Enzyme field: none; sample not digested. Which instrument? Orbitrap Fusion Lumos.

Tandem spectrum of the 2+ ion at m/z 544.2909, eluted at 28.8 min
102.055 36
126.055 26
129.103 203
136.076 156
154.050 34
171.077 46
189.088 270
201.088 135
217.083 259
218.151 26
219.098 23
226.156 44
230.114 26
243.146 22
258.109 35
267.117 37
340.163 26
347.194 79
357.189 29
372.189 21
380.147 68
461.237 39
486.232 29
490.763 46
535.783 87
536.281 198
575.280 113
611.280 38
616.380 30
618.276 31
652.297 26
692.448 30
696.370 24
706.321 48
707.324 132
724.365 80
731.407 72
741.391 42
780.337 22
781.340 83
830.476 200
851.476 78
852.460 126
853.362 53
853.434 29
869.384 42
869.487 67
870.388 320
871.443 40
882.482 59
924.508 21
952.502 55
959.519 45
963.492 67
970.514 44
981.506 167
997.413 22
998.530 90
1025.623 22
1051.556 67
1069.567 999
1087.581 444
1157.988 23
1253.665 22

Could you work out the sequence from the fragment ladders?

Since the precursor at m/z 544.2909 has charge 2+, its neutral mass is 1086.567 Da.

y-ion ladder, read starting at the C-terminus, from H2O plus a proton (19.018):
y2 219.098: +200.080 = possibly A + E, or C + P (order not shown)
y3 347.194: +128.096 = K
y5 616.380: +269.186 = possibly L/I + R (order not shown)
y6 731.407: +115.027 = D
y7 830.476: +99.069 = V
y8 959.519: +129.043 = E
Whole peptide (MH+) minus the last y ion: 128.06 = Q

b series, read from the N-terminus, starting from a proton (1.007):
b2 258.109: +257.102 = possibly A + W, or E + Q (order not shown)
b? 741.391: +483.282 = a gap, left open
b? 869.487: +128.096 = K
b? 998.530: +129.043 = E
Remainder from the last b ion to MH+ minus water: 71.03 = A

Together the steps give QEVD<gap 269.186>KEA, with each open stretch written as its mass.

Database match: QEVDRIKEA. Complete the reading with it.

269.186: RI, 269.185 by calculation
Calculated mass 1086.567 Da; observed 1086.567 Da.

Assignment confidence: 99%
Fragment annotation: 1087.581 is precursor, 830.476 is y_7, 981.506 is b_8-NH3, 201.088 is y_2-H2O, 852.460 is b_7-NH3, 998.530 is b_8, 535.783 is precursor-NH3^2+, 724.365 is b_6-NH3, 347.194 is y_3, 851.476 is b_7-H2O, 731.407 is y_6, 869.487 is b_7, 490.763 is b_8-H2O^2+, 959.519 is y_8, 741.391 is b_6, 611.280 is b_5-NH3, 102.055 is E immonium, 258.109 is b_2, 616.380 is y_5, 230.114 is a_2, 219.098 is y_2
Apparently also in the isolation window: SEYMNNKEA [z=2] - 217.083 is b_2, 380.147 is b_3, 461.237 is y_4, 575.280 is y_5, 706.321 is y_6, 869.384 is y_7